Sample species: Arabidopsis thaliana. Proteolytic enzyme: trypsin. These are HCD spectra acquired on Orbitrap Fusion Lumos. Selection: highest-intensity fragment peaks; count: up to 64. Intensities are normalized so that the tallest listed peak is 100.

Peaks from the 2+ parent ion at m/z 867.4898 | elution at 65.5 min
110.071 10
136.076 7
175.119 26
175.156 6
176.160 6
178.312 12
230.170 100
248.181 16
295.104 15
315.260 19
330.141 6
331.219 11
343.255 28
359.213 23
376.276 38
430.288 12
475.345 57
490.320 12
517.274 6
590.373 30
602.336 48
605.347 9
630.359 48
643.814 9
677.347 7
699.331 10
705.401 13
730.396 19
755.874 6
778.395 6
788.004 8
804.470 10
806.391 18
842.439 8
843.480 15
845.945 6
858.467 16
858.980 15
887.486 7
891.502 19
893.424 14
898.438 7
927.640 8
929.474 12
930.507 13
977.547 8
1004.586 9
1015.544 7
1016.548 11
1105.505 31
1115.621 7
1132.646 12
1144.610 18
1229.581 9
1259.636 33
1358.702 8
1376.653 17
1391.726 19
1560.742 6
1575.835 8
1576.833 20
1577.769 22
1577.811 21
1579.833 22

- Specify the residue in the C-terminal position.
  Lysine, written K.

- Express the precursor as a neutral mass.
  1732.965 Da, found by subtracting 1.00728 from the m/z and multiplying the difference by 2.

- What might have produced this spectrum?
  [+229.1629]-ISGDQLSVDDVK[+229.1629] (high, 99%)

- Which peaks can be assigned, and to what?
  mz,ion
376.276,y1
475.345,y2
590.373,y3
705.401,y4
804.470,y5
891.502,y6
1004.586,y7
1132.646,y8
1391.726,y11
343.255,b1
430.288,b2
602.336,b4
730.396,b5
843.480,b6
930.507,b7
1144.610,b9
1259.636,b10
1358.702,b11
1115.621,y8-NH3
315.260,a1
858.980,parent-NH3²⁺
230.170,cleaved tag

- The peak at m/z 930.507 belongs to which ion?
  Peak at m/z 930.507, assigned b7: the first 7 residues (ISGDQLS), charge 1+.

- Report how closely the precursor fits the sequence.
  Calculated m/z 867.4879 implies an error of +2.2 ppm.

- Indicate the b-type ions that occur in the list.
  b1, b2, b4, b5, b6, b7, b9, b10 and b11.

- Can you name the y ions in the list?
  y1, y2, y3, y4, y5, y6, y7, y8 and y11.